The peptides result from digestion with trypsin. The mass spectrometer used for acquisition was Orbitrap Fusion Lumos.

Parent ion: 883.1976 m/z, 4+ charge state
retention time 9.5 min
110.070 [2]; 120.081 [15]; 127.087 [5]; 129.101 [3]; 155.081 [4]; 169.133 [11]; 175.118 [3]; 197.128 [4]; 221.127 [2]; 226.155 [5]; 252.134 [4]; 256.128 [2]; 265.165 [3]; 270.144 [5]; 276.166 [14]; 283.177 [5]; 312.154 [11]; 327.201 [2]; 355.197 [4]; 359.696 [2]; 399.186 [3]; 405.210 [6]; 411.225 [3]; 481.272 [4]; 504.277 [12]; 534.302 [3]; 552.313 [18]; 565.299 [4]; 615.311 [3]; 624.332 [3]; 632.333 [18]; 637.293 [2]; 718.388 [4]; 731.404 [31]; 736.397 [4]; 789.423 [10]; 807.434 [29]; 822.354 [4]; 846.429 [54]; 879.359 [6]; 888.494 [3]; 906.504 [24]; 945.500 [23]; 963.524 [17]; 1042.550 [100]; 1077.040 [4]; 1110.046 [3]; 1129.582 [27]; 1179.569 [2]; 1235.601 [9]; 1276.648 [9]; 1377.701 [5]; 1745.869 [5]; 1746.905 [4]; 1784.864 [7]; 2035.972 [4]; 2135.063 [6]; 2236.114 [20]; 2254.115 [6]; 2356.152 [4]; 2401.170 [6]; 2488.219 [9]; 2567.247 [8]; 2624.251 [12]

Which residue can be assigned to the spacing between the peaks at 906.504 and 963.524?
gap=57.020; residue=glycine (G); residue mass=57.021

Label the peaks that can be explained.
175.118 y1; 276.166 y2; 405.210 y3; 504.277 y4; 632.333 y5; 731.404 y6; 846.429 y7; 945.500 y8; 1042.550 y9; 1129.582 y10; 565.299 y10 2+; 1276.648 y11; 1377.701 y12; 2356.152 y22; 1235.601 y23 2+; 2567.247 y24; 2624.251 y25; 155.081 b2; 283.177 b3; 481.272 b5; 552.313 b6; 736.397 b8; 807.434 b9; 906.504 b10; 963.524 b11; 1784.864 b19; 1077.040 b23 2+; 2254.115 b24; 2401.170 b25; 2488.219 b26; 615.311 y5-NH3; 265.165 b3-H2O; 534.302 b6-H2O; 718.388 b8-H2O; 359.696 b8-H2O 2+; 888.494 b10-H2O; 2035.972 b22-H2O; 2135.063 b23-H2O; 2236.114 b24-H2O; 127.087 a2; 169.133 int PV-CO; 197.128 int PV; 226.155 int PK; 252.134 int PTA-H2O; 256.128 int APS; 270.144 int PTA; 312.154 int PVD; 327.201 int KPT; 355.197 int PSAV; 399.186 int SPVD; 411.225 int PVDV; 110.070 H immonium; 120.081 F immonium

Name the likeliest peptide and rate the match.
#1 GPKPTAPSAVGPNSNGSQHPATVTFSPVDVQVETR	high, 99%

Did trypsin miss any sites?
Count: 0.

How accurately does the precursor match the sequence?
The m/z calculates to 883.1972, so the error is +0.4 ppm.